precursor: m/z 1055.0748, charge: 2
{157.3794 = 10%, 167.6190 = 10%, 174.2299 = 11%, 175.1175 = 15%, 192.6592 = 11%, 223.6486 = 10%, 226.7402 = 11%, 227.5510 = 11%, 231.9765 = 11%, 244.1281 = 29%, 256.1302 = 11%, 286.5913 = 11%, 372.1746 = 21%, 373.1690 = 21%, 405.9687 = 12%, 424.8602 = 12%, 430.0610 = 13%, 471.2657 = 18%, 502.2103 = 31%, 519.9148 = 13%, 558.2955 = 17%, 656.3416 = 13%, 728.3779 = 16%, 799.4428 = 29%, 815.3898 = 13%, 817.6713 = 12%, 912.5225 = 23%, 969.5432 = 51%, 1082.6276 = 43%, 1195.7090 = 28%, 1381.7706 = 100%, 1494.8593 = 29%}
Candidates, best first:
- SK[Formyl]EELIGEIIGLLQSPAQR (prob. 50%)
- [Formyl]-SKEELIGEIIGLLQSPAQR (prob. 40%)
The fragments leave the site open.
Organism: Flavobacterium johnsoniae; Observed mass: 2108.135 Da
What each peak is, taking the likeliest candidate: 175.1175 [y1], 244.1281 [b2], 256.1302 [int. SPA], 372.1746 [int. EEL], 373.1690 [b3], 471.2657 [y4], 502.2103 [b4], 558.2955 [y5], 728.3779 [b6], 799.4428 [y7], 912.5225 [y8], 969.5432 [y9], 1082.6276 [y10], 1195.7090 [y11], 1381.7706 [y13], 1494.8593 [y14]

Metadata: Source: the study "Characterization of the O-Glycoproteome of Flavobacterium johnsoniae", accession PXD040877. Source species: Flavobacterium johnsoniae UW101. Sample conditions: strain: UW101; material: soluble fraction; extract: SDS-PAGE gel bands, trypsin digest. The digest was prepared with trypsin. The measurements were made on Orbitrap Fusion Lumos.